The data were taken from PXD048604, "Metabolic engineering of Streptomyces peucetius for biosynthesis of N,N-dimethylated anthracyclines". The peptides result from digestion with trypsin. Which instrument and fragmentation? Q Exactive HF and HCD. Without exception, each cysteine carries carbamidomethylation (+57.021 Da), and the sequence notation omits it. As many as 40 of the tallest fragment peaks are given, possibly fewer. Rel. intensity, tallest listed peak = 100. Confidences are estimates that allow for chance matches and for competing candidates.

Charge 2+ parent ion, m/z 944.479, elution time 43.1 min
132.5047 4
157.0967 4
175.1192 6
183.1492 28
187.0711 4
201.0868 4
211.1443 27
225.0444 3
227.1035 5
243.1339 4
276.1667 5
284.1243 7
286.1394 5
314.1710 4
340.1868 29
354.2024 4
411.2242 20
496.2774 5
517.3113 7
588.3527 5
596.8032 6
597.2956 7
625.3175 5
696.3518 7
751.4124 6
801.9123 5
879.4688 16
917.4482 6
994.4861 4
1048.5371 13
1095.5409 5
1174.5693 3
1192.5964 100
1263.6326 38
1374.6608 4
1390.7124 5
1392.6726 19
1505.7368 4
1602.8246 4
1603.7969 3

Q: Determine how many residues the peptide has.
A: Number of residues: 18.

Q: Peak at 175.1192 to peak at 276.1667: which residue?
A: They sit 101.0475 apart, and that matches threonine (T) (residue mass 101.0477).

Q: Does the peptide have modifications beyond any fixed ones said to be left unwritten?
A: No modification to report.

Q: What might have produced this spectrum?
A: VGEPLEAPTDQYAGAITR
Posterior probability: 99%
Runners-up: -

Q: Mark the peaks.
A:
y1	175.1192
y2	276.1667
y5	517.3113
y6	588.3527
y7	751.4124
y8	879.4688
y9	994.4861
y10	1095.5409
y11	1192.5964
y11++	596.8032
y12	1263.6326
y13	1392.6726
y14	1505.7368
y15	1602.8246
y15++	801.9123
b2	157.0967
b3	286.1394
b5	496.2774
b6	625.3175
b7	696.3518
y11-H2O	1174.5693
y13-H2O	1374.6608
internal PL-CO	183.1492
internal GE	187.0711
internal EA	201.0868
internal PL	211.1443
internal EP	227.1035
internal LE	243.1339
internal GEP	284.1243
internal LEA	314.1710
internal EPL	340.1868
internal PLEA	411.2242

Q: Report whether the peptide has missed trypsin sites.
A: There are none.

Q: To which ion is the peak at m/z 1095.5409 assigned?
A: m/z 1095.5409 is y10: the last 10 residues (TDQYAGAITR), charge 1+.